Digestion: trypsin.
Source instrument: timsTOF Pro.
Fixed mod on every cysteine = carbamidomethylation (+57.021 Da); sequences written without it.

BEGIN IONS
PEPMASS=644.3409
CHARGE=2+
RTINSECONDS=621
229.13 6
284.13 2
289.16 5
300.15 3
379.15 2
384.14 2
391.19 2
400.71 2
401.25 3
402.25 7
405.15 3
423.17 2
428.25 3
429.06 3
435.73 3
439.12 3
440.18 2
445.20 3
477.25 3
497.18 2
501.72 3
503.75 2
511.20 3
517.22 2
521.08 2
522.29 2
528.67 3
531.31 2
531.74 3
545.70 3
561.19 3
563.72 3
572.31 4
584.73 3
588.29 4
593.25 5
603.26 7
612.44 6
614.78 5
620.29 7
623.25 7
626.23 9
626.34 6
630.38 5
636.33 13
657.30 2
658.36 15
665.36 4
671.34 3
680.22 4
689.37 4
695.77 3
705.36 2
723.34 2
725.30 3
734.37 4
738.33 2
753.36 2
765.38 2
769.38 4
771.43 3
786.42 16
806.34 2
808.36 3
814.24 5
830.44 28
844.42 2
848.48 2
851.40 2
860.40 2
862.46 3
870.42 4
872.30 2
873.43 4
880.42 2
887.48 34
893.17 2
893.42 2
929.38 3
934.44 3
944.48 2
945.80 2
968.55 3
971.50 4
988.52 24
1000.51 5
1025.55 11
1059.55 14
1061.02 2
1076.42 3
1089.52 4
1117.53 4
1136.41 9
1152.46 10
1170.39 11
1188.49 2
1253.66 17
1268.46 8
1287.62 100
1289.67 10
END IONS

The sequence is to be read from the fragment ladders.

The precursor has m/z 644.3409 and charge 2+, which gives a neutral mass of 1286.667 Da.

y series read C-terminus first; origin at water plus a proton (19.018):
y2 289.16: +270.14 = perhaps N + R (order unknown)
y3 402.25: +113.09 = L/I
y5 658.36: +256.11 = possibly Q + Q
y6 786.42: +128.06 = Q
y7 887.48: +101.06 = T
y8 988.52: +101.04 = T
y9 1059.55: +71.03 = A
From the end of the y ladder to the whole peptide (MH+): 228.12 = perhaps D + L/I, or E + V (order unknown)

That gives [gap 228.12]ATTQ[gap 256.11]L[gap 270.14]; these steps do not settle the rest. Leu and Ile weigh the same, so both are written L.

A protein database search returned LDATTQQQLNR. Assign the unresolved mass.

Gap 228.12 -> LD (228.111)
Gap 256.11 -> QQ (256.117)
Gap 270.14 -> NR (270.144)
Its calculated mass is 1286.658 Da, and the precursor gives 1286.667.

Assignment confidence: confident
Interpreted peaks: y2 289.16, y3 402.25, y5 658.36, y6 786.42, y7 887.48, y8 988.52, y9 1059.55, b3 300.15, y8-NH3 971.50